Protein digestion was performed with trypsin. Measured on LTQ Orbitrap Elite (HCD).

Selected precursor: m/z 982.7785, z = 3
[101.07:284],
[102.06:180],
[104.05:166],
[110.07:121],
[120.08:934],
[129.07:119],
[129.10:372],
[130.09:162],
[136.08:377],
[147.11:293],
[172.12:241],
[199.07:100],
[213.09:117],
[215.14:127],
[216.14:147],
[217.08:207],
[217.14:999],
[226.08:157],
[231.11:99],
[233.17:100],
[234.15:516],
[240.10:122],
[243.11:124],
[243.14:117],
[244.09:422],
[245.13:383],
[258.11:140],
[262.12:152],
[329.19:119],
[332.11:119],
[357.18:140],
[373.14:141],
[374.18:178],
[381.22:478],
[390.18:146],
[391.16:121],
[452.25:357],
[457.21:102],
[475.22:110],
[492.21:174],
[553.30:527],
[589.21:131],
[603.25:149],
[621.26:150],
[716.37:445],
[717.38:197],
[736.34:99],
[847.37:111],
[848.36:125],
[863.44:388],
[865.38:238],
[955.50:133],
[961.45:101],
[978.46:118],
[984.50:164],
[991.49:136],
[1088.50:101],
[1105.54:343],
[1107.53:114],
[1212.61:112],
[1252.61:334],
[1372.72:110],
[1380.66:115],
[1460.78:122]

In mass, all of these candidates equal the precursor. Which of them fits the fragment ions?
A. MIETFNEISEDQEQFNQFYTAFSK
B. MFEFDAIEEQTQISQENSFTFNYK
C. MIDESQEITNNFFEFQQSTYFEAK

It's A: MIETFNEISEDQEQFNQFYTAFSK. Match counts for b and y ions: 17 for A, 1 for B and 2 for C.

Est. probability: 0.99
Explained peaks: 147.11 y_1; 234.15 y_2; 381.22 y_3; 452.25 y_4; 553.30 y_5; 716.37 y_6; 863.44 y_7; 991.49 y_8; 1105.54 y_9; 1252.61 y_10; 1380.66 y_11; 245.13 b_2; 374.18 b_3; 475.22 b_4; 736.34 b_6; 865.38 b_7; 978.46 b_8; 129.10 y_1-18; 130.09 y_1-17; 216.14 y_2-18; 457.21 b_4-18; 847.37 b_7-18; 848.36 b_7-17; 217.14 a_2; 199.07 int SE-18; 215.14 int IE-28; 217.08 int SE; 226.08 int NE-18; 243.11 int NQ; 243.14 int IE; 244.09 int NE; 262.12 int FN; 332.11 int SED; 357.18 int NEI; 373.14 int EDQ; 390.18 int QFN; 391.16 int FNE; 492.21 int ETFN; 101.07 immonium Q; 102.06 immonium E; 104.05 immonium M; 120.08 immonium F; 136.08 immonium Y